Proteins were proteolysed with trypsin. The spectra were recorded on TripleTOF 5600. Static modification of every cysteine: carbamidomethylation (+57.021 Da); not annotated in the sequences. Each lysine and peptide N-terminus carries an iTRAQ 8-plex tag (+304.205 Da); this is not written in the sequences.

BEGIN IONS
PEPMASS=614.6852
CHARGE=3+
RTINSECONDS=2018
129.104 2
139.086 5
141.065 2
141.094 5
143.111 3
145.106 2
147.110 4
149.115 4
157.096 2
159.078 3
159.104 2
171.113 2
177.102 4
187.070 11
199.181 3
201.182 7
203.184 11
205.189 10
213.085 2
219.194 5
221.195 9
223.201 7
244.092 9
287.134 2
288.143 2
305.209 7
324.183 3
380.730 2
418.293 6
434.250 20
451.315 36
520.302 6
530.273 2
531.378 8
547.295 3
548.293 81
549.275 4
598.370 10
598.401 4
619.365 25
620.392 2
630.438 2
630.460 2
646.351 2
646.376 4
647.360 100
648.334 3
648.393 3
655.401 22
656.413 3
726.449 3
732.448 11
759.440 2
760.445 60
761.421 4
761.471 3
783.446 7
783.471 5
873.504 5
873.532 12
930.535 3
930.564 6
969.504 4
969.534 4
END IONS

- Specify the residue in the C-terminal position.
  Lysine (K)

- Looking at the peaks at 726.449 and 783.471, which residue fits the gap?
  gap=57.022; residue=glycine (G); residue mass=57.021

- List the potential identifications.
  ENVLIGEGAGFK (0.99)

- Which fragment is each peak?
  - IG internal, 171.113
- GE internal, 187.070
- GEG internal, 244.092
- intact tag, 305.209
- b1, 434.250
- y1, 451.315
- a2, 520.302
- b2, 548.293
- a3, 619.365
- b3, 647.360
- y3, 655.401
- y4, 726.449
- a4, 732.448
- b4, 760.445
- y5, 783.471
- b5, 873.532
- b6, 930.564
- y7, 969.534

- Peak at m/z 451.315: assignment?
  The m/z 451.315 peak is y1, meaning the last residue (K), charge 1+.

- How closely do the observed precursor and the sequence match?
  From the calculated m/z, 614.6909, an error of -9.2 ppm follows.

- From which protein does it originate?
  Medium-chain specific acyl-CoA dehydrogenase, mitochondrial (ALDH1A3, A0ABI7Y1A1), residues 320 to 331.

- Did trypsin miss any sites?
  No.